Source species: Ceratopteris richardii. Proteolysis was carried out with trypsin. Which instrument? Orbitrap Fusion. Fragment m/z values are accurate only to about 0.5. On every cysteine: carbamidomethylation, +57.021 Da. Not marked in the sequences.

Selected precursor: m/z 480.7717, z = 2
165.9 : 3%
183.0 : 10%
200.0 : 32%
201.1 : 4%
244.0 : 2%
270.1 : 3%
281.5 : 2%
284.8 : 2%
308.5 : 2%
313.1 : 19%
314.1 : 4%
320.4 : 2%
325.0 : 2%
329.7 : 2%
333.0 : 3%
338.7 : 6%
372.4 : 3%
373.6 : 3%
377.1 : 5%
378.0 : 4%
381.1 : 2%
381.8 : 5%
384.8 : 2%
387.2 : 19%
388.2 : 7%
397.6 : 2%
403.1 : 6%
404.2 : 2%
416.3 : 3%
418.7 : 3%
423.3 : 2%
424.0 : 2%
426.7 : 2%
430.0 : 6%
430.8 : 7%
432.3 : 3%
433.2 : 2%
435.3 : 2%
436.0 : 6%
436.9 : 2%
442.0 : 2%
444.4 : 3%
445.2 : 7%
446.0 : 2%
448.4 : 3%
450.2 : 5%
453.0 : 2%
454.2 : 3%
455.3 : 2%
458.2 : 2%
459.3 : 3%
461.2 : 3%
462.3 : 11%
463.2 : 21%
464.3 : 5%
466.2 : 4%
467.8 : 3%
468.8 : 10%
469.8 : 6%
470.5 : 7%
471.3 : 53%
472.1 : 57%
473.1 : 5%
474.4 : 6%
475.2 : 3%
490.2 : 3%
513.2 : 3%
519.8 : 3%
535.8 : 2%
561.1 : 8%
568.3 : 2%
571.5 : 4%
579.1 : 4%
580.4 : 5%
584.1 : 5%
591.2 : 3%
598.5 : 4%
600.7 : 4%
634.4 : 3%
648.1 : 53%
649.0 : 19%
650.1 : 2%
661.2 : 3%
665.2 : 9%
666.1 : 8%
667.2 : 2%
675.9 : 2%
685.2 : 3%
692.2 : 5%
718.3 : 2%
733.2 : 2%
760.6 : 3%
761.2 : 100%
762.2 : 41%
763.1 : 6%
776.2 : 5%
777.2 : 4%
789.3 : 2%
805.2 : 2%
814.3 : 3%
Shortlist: {"AQISALTEK": "99%"}
Mods: none
Formula: C41H73N11O15
Calculated mass: 959.5288 Da
Mass error: +0.1 ppm
Measured neutral mass: 959.529 Da
Order not shown by the fragments: A1-Q2
Ion assignments: 761.2 -> y7, 648.1 -> y6, 762.2 -> y7 M+1, 200.0 -> b2, 313.1 -> b3, 649.0 -> y6 M+1, 183.0 -> b2-17, 561.1 -> y5, 584.1 -> b6, 377.1 -> y3, 490.2 -> y4, 814.3 -> b8, 685.2 -> b7